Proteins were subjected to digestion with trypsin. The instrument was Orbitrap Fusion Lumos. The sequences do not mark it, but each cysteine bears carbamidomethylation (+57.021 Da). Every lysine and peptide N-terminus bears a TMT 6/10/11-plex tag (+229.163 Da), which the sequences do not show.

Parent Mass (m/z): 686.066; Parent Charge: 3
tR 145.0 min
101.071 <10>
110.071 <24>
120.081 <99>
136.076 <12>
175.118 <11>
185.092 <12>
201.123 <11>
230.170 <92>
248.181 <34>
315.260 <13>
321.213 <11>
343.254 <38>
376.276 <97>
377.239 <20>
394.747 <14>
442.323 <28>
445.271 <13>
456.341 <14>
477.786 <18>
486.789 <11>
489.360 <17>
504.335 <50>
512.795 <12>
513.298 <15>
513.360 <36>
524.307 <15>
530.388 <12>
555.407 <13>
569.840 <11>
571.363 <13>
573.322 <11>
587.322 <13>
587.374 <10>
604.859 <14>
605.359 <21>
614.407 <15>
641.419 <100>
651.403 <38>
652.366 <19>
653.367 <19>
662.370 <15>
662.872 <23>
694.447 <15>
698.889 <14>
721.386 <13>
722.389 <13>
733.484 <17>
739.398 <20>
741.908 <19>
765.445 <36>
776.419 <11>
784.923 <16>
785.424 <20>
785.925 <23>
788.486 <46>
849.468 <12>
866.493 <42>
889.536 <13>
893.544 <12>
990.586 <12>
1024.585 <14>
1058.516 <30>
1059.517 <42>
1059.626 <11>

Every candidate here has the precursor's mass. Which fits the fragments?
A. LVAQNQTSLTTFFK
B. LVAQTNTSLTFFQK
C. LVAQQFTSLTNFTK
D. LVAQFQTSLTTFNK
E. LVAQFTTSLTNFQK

Final answer: E, LVAQFTTSLTNFQK.

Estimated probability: 99%
Fragment matches:
b(4)	641.419
imm. F	120.081
y(1)	376.276
intact tag	230.170
y(2)	504.335
b(5)	788.486
y(5)	866.493
y(3)	651.403
b(1)	343.254
b(3)	513.360
y(4)	765.445
b(2)	442.323
b(6)	889.536
a(1)	315.260
b(7)	990.586
y(5)-NH3	849.468
internal-SL	201.123
imm. Q	101.071